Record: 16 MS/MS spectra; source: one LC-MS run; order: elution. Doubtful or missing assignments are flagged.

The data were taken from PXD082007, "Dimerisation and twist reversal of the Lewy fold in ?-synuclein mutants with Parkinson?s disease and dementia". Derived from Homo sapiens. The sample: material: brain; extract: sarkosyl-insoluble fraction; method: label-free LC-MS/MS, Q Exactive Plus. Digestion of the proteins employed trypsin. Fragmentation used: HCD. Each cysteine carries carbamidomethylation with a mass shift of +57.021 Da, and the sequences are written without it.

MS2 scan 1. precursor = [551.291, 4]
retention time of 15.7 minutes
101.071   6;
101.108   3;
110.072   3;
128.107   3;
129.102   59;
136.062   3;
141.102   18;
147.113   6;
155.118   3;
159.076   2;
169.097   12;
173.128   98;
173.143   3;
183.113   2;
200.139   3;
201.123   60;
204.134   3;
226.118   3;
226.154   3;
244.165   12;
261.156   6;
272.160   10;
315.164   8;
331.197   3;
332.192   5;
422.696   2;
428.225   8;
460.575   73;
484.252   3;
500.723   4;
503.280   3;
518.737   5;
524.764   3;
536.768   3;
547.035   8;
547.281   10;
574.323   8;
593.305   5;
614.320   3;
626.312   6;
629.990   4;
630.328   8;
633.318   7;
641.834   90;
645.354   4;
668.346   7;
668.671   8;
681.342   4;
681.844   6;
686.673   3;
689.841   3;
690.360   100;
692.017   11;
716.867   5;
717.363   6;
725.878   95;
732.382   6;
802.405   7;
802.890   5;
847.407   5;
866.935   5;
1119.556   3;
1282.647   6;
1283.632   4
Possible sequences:
1. KADGVKPQTNSTKN[+0.9840]SAAATSPK - good, 85%
Peaks accounted for:
  101.071 immonium Q
  101.108 a1
  129.102 y1-H2O
  147.113 y1
  183.113 b2-NH3
  200.139 b2
  226.154 y2-H2O
  244.165 y2
  315.164 b3
  331.197 y3
  503.280 y5
  547.035 prec-NH3^4
  547.281 prec-NH3^4 M+1
  574.323 y6
  614.320 b12^2
  629.990 y19^3
  630.328 y19^3 M+1
  645.354 y7
  668.346 y20^3
  689.841 y14^2
  692.017 y21^3
  732.382 y8
  802.405 y16^2
  847.407 y9

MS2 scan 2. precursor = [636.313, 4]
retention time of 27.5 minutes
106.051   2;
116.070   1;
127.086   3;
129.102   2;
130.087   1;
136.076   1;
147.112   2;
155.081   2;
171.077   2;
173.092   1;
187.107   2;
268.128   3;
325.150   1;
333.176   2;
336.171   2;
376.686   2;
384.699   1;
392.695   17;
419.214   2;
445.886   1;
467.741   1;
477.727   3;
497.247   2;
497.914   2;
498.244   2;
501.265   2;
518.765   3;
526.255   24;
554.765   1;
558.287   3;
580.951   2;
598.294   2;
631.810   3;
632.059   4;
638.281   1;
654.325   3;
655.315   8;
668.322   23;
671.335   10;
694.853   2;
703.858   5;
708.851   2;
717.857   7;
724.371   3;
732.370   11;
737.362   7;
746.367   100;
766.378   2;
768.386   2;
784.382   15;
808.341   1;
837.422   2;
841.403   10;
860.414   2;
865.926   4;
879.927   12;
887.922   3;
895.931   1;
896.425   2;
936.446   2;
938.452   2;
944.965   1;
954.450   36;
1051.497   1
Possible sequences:
1. GPRGETGPAGRP[+15.9949]GEVGPP[+15.9949]GP[+15.9949]P[+15.9949]GPAGEK - fair, 70%
Peaks accounted for:
  127.086 a2
  129.102 y1-H2O
  130.087 y1-NH3
  147.112 y1
  155.081 b2
  171.077 internal P[+15.9949]G
  268.128 internal GPP[+15.9949]
  325.150 internal GPP[+15.9949]G
  333.176 y3
  336.171 y7^2
  376.686 b8^2
  392.695 y8^2
  445.886 b14^3
  477.727 y10^2
  497.247 b5
  497.914 b16^3
  498.244 b16^3 M+1
  501.265 y5
  518.765 b11^2
  526.255 y11^2
  554.765 y12^2
  558.287 y6
  598.294 b6
  631.810 prec-H2O^4
  632.059 prec-NH3^4
  655.315 b7
  668.322 b14^2
  671.335 y7
  708.851 b15-H2O^2
  717.857 b15^2
  737.362 b24^3
  746.367 b16^2
  766.378 y8-H2O
  784.382 y8
  841.403 y9
  860.414 y18^2
  879.927 b19^2
  895.931 y19^2
  936.446 b20^2
  954.450 y10
  1051.497 y11

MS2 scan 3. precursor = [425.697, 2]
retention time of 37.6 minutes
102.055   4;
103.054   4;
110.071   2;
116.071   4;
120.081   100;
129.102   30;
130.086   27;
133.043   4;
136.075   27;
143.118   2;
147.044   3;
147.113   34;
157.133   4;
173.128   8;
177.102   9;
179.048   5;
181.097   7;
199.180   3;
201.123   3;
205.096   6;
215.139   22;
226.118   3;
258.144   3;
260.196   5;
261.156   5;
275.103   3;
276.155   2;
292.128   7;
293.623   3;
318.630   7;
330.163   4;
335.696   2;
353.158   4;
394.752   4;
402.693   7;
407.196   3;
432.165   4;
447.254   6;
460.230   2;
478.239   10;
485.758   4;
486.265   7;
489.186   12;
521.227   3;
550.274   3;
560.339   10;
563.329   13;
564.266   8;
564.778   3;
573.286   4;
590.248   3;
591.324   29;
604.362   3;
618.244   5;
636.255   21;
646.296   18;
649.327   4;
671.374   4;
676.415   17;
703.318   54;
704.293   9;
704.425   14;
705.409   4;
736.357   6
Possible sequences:
1. FGCRDPV - firm, 98%
Specificity: one end was not made by the enzyme
Peaks accounted for:
  120.081 immonium F
  133.043 immonium C(cam)
  177.102 a2
  205.096 b2
  215.139 y2
  318.630 b5^2
  330.163 y3
  432.165 internal CRD
  486.265 y4
  489.186 internal GCRD
  521.227 b4
  618.244 b5-H2O
  636.255 b5
  646.296 y5
  703.318 y6

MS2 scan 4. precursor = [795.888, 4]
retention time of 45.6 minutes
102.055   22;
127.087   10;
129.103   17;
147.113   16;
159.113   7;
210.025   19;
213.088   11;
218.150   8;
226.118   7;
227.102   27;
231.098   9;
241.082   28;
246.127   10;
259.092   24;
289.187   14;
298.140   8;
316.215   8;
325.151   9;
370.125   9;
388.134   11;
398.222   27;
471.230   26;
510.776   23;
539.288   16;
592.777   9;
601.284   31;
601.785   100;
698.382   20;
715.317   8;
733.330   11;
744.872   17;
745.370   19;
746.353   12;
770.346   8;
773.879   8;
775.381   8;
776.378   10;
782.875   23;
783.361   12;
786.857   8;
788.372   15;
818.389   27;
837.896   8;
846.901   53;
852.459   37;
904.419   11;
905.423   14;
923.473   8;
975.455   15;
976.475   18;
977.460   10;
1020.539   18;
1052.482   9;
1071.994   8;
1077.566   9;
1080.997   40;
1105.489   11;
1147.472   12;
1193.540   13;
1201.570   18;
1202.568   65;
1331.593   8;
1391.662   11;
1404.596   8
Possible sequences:
1. GERGAP[+15.9949]GEKGEGGPP[+15.9949]GVAGPP[+15.9949]GGSGPAGPP[+15.9949]GPQGVK - speculative, 30%
Peaks accounted for:
  102.055 immonium E
  129.103 y1-H2O
  147.113 y1
  226.118 internal AGP
  325.151 internal GGPP[+15.9949]
  398.222 y8^2
  471.230 b5
  510.776 y11^2
  539.288 y12^2
  698.382 y7
  733.330 b16^2
  744.872 y17^2
  745.370 y17^2 M+1
  770.346 b8
  782.875 b17^2
  818.389 b18^2
  837.896 b19-H2O^2
  846.901 b19^2
  852.459 y9
  1020.539 y11
  1052.482 b24^2
  1071.994 b25-H2O^2
  1077.566 y12
  1080.997 b25^2
  1193.540 b28^2

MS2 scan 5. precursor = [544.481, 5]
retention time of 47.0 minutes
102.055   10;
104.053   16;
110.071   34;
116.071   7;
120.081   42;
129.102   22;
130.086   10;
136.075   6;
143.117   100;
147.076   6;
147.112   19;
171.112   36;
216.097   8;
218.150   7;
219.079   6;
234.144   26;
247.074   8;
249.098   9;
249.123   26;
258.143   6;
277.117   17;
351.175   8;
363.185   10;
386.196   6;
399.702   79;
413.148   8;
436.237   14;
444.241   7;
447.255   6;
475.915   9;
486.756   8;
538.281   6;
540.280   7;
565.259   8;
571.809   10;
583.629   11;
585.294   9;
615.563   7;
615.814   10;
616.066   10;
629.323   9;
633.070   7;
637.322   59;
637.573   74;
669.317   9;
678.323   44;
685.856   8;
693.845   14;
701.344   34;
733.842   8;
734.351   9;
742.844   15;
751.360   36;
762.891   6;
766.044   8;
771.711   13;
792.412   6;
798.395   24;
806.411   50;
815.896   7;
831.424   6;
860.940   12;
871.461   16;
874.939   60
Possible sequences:
1. AVSGAIVAQRGPGRSASSEHPPGPSESK picked at isotope +2 - good, 90%
Peaks accounted for:
  102.055 immonium E
  110.071 immonium H
  129.102 y1-H2O
  130.086 y1-NH3
  143.117 a2
  147.112 y1
  171.112 b2
  216.097 internal SGA
  234.144 y2
  258.143 b3
  351.175 y7^2
  363.185 y3
  399.702 y8^2
  565.259 internal PPGPSE
  701.344 y7
  798.395 y8

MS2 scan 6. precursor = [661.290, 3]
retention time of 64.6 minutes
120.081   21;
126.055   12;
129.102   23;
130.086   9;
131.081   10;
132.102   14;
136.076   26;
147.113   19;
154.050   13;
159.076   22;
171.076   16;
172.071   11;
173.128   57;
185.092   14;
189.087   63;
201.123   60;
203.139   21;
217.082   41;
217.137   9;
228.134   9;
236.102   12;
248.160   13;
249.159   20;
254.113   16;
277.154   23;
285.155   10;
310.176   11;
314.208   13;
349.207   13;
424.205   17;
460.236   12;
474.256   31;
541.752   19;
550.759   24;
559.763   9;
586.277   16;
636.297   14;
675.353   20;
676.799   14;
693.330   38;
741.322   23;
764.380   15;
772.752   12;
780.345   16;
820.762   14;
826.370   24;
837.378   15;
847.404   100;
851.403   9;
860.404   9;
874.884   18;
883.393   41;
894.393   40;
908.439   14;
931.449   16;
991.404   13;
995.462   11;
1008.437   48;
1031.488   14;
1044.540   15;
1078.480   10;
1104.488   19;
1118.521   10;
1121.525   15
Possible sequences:
1. SENGLEFTSSGSANTETTK + a sodium ion in place of a proton (+21.982 Da) (site open) - good, 90%
Peaks accounted for:
  120.081 immonium F
  129.102 y1-H2O
  130.086 y1-NH3
  147.113 y1
  189.087 a2
  217.082 b2
  248.160 y2
  285.155 internal NGL
  349.207 y3
  460.236 y4-H2O
  541.752 y11^2
  693.330 y6
  741.322 y14^2
  764.380 y7
  826.370 y16^2
  851.403 y8
  874.884 y17-NH3^2
  883.393 y17^2
  908.439 y9
  995.462 y10

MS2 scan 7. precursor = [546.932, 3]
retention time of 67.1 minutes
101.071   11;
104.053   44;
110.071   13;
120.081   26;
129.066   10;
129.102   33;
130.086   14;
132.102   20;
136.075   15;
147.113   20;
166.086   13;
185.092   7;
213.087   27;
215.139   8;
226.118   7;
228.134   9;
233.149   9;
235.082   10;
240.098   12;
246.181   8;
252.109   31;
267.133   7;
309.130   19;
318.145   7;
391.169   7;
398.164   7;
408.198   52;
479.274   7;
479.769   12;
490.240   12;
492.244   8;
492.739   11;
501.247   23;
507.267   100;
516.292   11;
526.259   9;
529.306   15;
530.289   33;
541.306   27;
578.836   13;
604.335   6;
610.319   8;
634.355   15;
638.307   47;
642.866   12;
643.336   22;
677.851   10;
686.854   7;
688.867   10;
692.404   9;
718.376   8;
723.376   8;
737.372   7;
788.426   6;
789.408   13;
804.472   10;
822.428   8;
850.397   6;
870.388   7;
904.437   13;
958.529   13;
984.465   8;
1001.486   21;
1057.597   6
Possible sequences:
1. NHGVVMPDANKENTL - firm, 99%
Specificity: one end was not made by the enzyme
Peaks accounted for:
  104.053 immonium M
  110.071 immonium H
  132.102 y1
  185.092 internal PD-CO
  213.087 internal PD
  215.139 y2-H2O
  233.149 y2
  235.082 b2-NH3
  252.109 b2
  309.130 b3
  391.169 b4-NH3
  398.164 internal PDAN
  408.198 b4
  479.274 a5
  490.240 b5-NH3
  492.244 y9-H2O^2
  492.739 y9-NH3^2
  501.247 y9^2
  507.267 b5
  526.259 internal PDANK
  604.335 y5
  638.307 b6
  718.376 y6
  789.408 y7
  904.437 y8
  984.465 y9-NH3
  1001.486 y9

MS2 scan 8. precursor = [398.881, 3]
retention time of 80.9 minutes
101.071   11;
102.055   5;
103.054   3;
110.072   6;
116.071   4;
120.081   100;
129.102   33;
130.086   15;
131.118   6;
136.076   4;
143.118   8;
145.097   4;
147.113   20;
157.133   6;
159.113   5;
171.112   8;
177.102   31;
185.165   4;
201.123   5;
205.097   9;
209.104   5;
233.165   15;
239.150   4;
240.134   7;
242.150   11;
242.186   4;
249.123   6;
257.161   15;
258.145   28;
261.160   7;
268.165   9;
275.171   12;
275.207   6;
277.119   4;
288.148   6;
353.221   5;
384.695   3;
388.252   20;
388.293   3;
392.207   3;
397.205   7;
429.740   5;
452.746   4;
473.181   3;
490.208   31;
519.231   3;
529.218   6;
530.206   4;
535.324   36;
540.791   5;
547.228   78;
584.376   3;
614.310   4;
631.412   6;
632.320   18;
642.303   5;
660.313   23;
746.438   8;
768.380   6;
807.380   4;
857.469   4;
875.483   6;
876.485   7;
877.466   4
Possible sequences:
1. RMSDGLFLQK - firm, 99%
Specificity: one end was not made by the enzyme
Peaks accounted for:
  101.071 immonium Q
  120.081 immonium F
  129.102 y1-H2O
  130.086 y1-NH3
  143.118 internal GL-CO
  147.113 y1
  171.112 internal GL
  233.165 internal LF-CO
  242.150 internal LQ
  257.161 y2-H2O
  258.145 y2-NH3
  261.160 internal LF
  268.165 y4^2
  275.171 y2
  288.148 b2
  353.221 y6^2
  388.252 y3
  473.181 b4-NH3
  490.208 b4
  519.231 a5
  529.218 b5-H2O
  530.206 b5-NH3
  535.324 y4
  547.228 b5
  632.320 a6
  642.303 b6-H2O
  660.313 b6
  807.380 b7

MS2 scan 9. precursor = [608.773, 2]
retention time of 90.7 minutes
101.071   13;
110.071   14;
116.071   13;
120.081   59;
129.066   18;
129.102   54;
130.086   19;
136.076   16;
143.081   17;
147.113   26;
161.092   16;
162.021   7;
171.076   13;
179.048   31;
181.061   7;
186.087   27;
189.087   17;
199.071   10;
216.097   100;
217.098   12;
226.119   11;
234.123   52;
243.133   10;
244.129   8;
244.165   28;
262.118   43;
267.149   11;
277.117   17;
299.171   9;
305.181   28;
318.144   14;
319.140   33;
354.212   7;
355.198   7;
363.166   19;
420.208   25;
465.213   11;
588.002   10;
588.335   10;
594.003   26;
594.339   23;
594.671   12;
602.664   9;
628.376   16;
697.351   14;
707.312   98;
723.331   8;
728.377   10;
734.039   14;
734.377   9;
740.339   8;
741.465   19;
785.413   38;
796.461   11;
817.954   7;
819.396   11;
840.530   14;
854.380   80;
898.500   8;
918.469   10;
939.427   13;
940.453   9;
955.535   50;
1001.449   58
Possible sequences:
1. TNFFGTRDVC - firm, 99%
Specificity: one end was not made by the enzyme
Peaks accounted for:
  120.081 immonium F
  179.048 y1
  199.071 b2-NH3
  216.097 b2
  363.166 b3
  707.312 y6
  854.380 y7
  939.427 b8
  1001.449 y8

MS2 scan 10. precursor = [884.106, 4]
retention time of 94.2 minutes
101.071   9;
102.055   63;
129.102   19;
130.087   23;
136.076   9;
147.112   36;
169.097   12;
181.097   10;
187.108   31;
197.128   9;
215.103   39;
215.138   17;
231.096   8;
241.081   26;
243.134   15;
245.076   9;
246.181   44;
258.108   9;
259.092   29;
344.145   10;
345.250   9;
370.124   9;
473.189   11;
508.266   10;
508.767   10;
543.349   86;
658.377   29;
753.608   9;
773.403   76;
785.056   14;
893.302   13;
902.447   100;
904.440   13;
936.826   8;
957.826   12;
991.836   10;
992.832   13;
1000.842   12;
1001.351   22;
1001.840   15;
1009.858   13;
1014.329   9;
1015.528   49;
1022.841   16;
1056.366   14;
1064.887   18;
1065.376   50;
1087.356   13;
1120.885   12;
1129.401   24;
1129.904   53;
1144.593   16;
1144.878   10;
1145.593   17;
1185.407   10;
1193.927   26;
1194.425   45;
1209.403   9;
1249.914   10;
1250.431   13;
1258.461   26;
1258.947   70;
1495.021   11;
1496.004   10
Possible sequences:
1. VDEEDSDEESHHDEMSEQEEELEDDPTVVK picked at isotope +3 - firm, 98%
Peaks accounted for:
  101.071 immonium Q
  102.055 immonium E
  129.102 y1-H2O
  130.087 y1-NH3
  147.112 y1
  187.108 a2
  215.103 b2
  215.138 y4-NH3^2
  231.096 internal EE-CO
  241.081 internal EE-H2O
  243.134 internal EL
  245.076 internal DE
  246.181 y2
  258.108 internal EQ
  259.092 internal EE
  344.145 b3
  345.250 y3
  473.189 b4
  508.266 y9^2
  508.767 y9^2 M+1
  543.349 y5
  658.377 y6
  773.403 y7
  902.447 y8
  991.836 b17-H2O^2
  1000.842 b17^2
  1001.351 b17^2 M+1
  1015.528 y9
  1056.366 b18-NH3^2
  1064.887 b18^2
  1120.885 b19-NH3^2
  1129.401 b19^2
  1129.904 b19^2 M+1
  1185.407 b20-NH3^2
  1193.927 b20^2
  1194.425 b20^2 M+1

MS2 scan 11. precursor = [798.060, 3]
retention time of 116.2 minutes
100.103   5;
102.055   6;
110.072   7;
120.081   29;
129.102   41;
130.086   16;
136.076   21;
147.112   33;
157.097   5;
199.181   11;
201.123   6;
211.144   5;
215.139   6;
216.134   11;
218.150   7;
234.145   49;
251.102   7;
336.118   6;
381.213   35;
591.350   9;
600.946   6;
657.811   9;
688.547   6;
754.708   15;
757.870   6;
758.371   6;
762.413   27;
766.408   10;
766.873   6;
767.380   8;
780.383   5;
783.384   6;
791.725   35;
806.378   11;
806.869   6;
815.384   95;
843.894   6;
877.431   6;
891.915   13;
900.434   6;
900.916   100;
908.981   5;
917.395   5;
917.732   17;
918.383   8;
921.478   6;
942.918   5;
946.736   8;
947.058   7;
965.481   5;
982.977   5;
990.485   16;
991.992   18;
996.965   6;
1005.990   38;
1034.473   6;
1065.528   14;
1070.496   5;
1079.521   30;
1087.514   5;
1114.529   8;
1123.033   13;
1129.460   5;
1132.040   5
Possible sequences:
1. ECGVENIRRAESLN[+0.9840]GNPLFSK picked at isotope +1 - good, 90%
Peaks accounted for:
  102.055 a1
  120.081 immonium F
  129.102 y1-H2O
  130.086 y1-NH3
  147.112 y1
  157.097 internal GV
  201.123 internal SL
  211.144 internal PL
  216.134 y2-H2O
  234.145 y2
  381.213 y3
  591.350 y5
  657.811 b11^2
  754.708 y20^3
  757.870 b13^2
  758.371 b13^2 M+1
  762.413 y7
  791.725 prec-H2O^3
  806.378 b14-H2O^2
  806.869 b14-NH3^2
  815.384 b14^2
  843.894 b15^2
  877.431 y8
  891.915 b16-H2O^2
  900.916 b16^2
  908.981 y16^2
  1005.990 b18^2
  1079.521 b19^2
  1114.529 b9
  1123.033 b20^2

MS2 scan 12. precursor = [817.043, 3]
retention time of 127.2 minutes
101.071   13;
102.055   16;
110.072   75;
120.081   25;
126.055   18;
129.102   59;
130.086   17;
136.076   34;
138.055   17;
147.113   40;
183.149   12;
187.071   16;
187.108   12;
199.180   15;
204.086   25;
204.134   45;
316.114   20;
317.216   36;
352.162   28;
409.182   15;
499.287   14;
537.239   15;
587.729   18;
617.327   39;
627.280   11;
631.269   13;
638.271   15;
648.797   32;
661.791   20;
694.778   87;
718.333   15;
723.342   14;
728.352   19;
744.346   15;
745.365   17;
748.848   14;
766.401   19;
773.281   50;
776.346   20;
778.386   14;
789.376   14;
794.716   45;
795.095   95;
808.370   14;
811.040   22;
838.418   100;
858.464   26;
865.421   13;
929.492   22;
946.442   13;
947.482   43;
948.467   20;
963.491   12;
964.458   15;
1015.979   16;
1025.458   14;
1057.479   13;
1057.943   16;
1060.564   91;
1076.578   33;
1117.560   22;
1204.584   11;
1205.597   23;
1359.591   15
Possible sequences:
1. ATHGQ[+0.9840]TCARPM[+15.9949]CIPPSYADLGK picked at isotope +1 - tentative, 60%
Peaks accounted for:
  110.072 immonium H
  129.102 y1-H2O
  130.086 y1-NH3
  136.076 immonium Y
  147.113 y1
  187.108 y2-NH3
  204.134 y2
  317.216 y3
  631.269 internal PPSYAD
  694.778 b12^2
  947.482 y9
  1057.943 b19-NH3^2
  1060.564 y10

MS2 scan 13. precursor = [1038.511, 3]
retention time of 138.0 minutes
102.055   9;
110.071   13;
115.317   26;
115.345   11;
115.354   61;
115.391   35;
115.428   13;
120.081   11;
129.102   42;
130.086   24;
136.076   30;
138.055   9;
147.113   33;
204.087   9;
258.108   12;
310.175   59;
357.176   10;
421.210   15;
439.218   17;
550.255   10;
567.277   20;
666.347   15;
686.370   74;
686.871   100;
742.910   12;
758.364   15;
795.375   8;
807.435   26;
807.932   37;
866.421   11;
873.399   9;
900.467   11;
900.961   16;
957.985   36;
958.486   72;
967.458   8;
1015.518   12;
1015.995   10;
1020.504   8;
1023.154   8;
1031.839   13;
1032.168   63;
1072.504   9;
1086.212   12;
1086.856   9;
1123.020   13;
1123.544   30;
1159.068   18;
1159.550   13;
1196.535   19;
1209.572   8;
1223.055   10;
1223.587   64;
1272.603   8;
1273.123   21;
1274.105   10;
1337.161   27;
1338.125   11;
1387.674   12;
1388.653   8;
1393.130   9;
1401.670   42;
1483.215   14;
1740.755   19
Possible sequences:
1. NLRVGSRTATSLDLEWDN[+0.9840]SEAEVQEYK picked at isotope +2 - fair, 70%
2. NLRVGSRTATSLDLEWDNSEAEVQEYK picked at isotope +3 - speculative, 15%
Peaks accounted for, assuming the first:
  102.055 immonium E
  129.102 y1-H2O
  130.086 y1-NH3
  136.076 immonium Y
  147.113 y1
  258.108 internal QE
  310.175 y2
  357.176 internal EVQ
  421.210 y3-H2O
  439.218 y3
  550.255 y4-NH3
  567.277 y4
  666.347 y5
  686.370 b13^2
  686.871 b13^2 M+1
  742.910 b14^2
  795.375 y6
  807.435 b15^2
  807.932 b15^2 M+1
  866.421 y7
  900.467 b16^2
  900.961 b16^2 M+1
  957.985 b17^2
  958.486 b17^2 M+1
  1015.518 b18^2
  1031.839 prec-H2O^3
  1032.168 prec-NH3^3
  1123.544 b20^2
  1159.068 b21^2
  1223.587 b22^2
  1273.123 b23^2
  1337.161 b24^2
  1393.130 b25-NH3^2
  1401.670 b25^2
  1483.215 b26^2
  1740.755 y14

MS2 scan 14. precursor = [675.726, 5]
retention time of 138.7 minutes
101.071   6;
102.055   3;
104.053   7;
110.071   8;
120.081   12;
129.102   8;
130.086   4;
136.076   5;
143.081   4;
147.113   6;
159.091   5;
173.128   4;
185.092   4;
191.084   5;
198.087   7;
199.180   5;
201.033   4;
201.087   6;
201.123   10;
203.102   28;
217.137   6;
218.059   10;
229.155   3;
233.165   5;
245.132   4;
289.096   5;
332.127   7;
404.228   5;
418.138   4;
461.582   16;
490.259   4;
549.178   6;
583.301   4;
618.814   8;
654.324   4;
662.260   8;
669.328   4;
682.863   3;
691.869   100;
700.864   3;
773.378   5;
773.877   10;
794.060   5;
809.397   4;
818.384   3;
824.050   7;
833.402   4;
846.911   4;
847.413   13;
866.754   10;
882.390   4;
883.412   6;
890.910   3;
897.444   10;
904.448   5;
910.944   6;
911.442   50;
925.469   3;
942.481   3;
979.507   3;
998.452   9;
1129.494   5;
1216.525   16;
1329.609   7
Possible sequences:
1. GCAEMIISMDSSQIHSKDPRYGASPLHWAK picked at isotope +2 - good, 90%
Peaks accounted for:
  101.071 immonium Q
  102.055 immonium E
  104.053 immonium M
  110.071 immonium H
  129.102 y1-H2O
  130.086 y1-NH3
  136.076 immonium Y
  147.113 y1
  159.091 immonium W
  185.092 internal SP
  201.087 internal AE
  201.123 y2-NH3
  217.137 internal MI-CO
  218.059 b2
  245.132 internal MI
  289.096 b3
  332.127 internal AEM
  404.228 y3
  418.138 b4
  461.582 y12^3
  549.178 b5
  662.260 b6
  682.863 y12-H2O^2
  691.869 y12^2
  794.060 y21^3
  866.754 y23^3
  904.448 y24^3
  925.469 y16^2

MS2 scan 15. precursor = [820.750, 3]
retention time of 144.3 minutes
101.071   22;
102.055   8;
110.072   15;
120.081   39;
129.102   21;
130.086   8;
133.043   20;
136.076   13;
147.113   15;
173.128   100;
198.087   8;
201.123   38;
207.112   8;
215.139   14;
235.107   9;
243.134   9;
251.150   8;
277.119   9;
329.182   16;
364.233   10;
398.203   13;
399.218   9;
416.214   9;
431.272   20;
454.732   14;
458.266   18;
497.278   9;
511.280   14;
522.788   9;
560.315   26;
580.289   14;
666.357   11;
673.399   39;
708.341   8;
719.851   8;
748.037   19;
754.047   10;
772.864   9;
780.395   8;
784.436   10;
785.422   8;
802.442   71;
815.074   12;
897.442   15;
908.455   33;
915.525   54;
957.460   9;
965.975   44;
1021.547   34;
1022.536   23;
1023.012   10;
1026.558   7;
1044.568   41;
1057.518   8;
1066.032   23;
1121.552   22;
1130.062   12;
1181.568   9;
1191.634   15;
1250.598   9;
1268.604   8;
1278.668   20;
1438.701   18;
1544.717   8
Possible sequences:
1. SIQSLHNQICSFEIEIERQK picked at isotope +1 - firm, 99%
Peaks accounted for:
  101.071 immonium Q
  102.055 immonium E
  110.072 immonium H
  120.081 immonium F
  129.102 y1-H2O
  130.086 y1-NH3
  133.043 immonium C(cam)
  147.113 y1
  173.128 a2
  201.123 b2
  207.112 internal SF-CO
  215.139 internal EI-CO
  235.107 internal SF
  243.134 internal EI
  251.150 internal LH
  277.119 internal FE
  329.182 b3
  398.203 b4-H2O
  416.214 b4
  431.272 y3
  454.732 b8^2
  458.266 y7^2
  511.280 b9^2
  522.788 y8^2
  560.315 y4
  666.357 b6
  673.399 y5
  708.341 b12^2
  719.851 y11^2
  772.864 b13^2
  780.395 b7
  784.436 y6-H2O
  802.442 y6
  897.442 y14^2
  908.455 b8
  915.525 y7
  957.460 y15-NH3^2
  965.975 y15^2
  1021.547 b9
  1026.558 y8-H2O
  1044.568 y8
  1057.518 y17-NH3^2
  1066.032 y17^2
  1121.552 y18-NH3^2
  1130.062 y18^2
  1181.568 b10
  1191.634 y9
  1250.598 b11-H2O
  1268.604 b11
  1278.668 y10
  1438.701 y11
  1544.717 b13

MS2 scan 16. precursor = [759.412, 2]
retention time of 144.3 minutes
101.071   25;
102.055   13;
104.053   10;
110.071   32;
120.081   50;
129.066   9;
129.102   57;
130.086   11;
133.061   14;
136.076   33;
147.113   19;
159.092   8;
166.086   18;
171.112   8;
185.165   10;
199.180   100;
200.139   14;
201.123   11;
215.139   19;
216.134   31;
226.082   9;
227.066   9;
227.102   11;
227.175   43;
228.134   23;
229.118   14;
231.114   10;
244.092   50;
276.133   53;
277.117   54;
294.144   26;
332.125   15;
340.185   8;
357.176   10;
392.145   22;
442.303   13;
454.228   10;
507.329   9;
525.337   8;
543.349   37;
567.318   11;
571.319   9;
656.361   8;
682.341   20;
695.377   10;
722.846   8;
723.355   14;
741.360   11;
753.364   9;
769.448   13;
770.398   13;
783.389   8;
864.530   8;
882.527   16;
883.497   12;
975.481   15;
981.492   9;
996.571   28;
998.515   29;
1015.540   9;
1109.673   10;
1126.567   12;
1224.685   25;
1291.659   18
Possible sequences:
1. LLSKTPELNLDQF - firm, 99%
Specificity: one end was not made by the enzyme
Peaks accounted for:
  101.071 immonium Q
  102.055 immonium E
  120.081 immonium F
  166.086 y1
  199.180 a2
  200.139 internal LN-CO
  201.123 internal LS
  216.134 internal SK
  227.102 internal PE
  227.175 b2
  228.134 internal LN
  229.118 internal LD
  244.092 internal DQ
  276.133 y2-H2O
  277.117 y2-NH3
  294.144 y2
  340.185 internal PEL
  357.176 internal ELN
  392.145 y3-NH3
  442.303 b4
  454.228 internal PELN
  525.337 b5-H2O
  543.349 b5
  567.318 internal PELNL
  682.341 internal PELNLD
  769.448 b7
  864.530 b8-H2O
  882.527 b8
  975.481 y8
  996.571 b9
  1109.673 b10
  1224.685 b11
  1291.659 y11